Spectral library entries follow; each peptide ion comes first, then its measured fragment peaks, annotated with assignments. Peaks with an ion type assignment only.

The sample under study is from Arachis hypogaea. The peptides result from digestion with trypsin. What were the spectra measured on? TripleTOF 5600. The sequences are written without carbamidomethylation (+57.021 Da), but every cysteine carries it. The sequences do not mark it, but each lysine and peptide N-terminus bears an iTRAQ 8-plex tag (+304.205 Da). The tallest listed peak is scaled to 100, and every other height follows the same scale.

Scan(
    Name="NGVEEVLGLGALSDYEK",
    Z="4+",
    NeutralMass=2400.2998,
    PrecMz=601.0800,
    mz_array=np.array([136.07, 299.17, 419.26, 451.32, 476.28, 547.35, 562.34, 575.34, 580.37, 704.38, 743.43, 833.43, 858.46, 904.51, 932.51, 945.49, 1045.60, 1102.60]),
    intensity_array=np.array([55, 17, 14, 100, 28, 8, 17, 31, 16, 8, 23, 96, 19, 15, 12, 17, 9, 25]),
    label=["imm(Y)", "internal GLGA", "b1", "y1", "b2", "a3", "y2-H2O", "b3", "y2", "b4", "y3", "b5", "y4", "a6", "b6", "y5", "b7", "b8"]
)
Certainty: firm

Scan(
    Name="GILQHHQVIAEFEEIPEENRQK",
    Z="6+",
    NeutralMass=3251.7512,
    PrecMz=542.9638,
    mz_array=np.array([110.07, 362.24, 425.26, 447.33, 495.80, 588.40, 600.36, 602.82, 665.91, 716.46, 718.45, 853.53, 1107.59, 1118.63, 1217.69, 1401.83]),
    intensity_array=np.array([100, 18, 13, 18, 20, 32, 14, 34, 11, 31, 10, 35, 14, 52, 33, 16]),
    label=["imm(H)", "b1", "y4(2+)", "a2", "b6(2+)", "b3", "b8-H2O(2+)", "y7(2+)", "b9(2+)", "b4", "y3-NH3", "b5", "y6", "b7", "b8", "b10"]
)
Certainty: firm

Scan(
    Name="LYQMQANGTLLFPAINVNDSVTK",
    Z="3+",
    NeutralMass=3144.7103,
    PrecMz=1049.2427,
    mz_array=np.array([316.16, 390.30, 418.29, 451.31, 495.29, 552.37, 581.36, 651.44, 709.42, 731.42, 738.46, 840.46, 967.53, 968.54, 1039.55, 1153.60, 1180.67, 1210.62, 1210.64, 1293.64, 1424.78, 1461.83]),
    intensity_array=np.array([21, 20, 100, 76, 27, 32, 83, 24, 95, 25, 22, 51, 89, 38, 36, 30, 19, 42, 31, 62, 32, 43]),
    label=["internal FPA", "a1", "b1", "y1", "internal PAINV", "y2", "b2", "y3", "b3", "y11(2+)", "y4", "b4", "y6", "y15(2+)", "b6", "b7", "y8", "b8", "y20-NH3(2+)", "b9-H2O", "b10", "y11"]
)
Certainty: firm